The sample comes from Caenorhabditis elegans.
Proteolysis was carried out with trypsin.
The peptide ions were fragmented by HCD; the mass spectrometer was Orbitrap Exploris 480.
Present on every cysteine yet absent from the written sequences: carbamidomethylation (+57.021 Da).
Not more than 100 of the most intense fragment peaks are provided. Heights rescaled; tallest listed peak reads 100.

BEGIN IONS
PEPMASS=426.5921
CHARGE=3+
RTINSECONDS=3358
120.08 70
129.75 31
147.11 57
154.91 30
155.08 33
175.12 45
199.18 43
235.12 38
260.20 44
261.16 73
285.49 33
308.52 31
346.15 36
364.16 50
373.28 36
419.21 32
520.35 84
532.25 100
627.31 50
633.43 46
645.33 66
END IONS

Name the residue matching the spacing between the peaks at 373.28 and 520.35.
The residue matching the gap of 147.07 is phenylalanine (F), residue mass 147.07.

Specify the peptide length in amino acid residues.
Residues: 11.

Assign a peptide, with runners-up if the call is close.
HPEPALLFLLK [99%]

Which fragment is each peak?
120.08 [imm F]; 147.11 [y1]; 235.12 [b2]; 260.20 [y2]; 261.16 [int(LF)]; 346.15 [b3-H2O]; 364.16 [b3]; 373.28 [y3]; 520.35 [y4]; 532.25 [b5]; 627.31 [b6-H2O]; 633.43 [y5]; 645.33 [b6]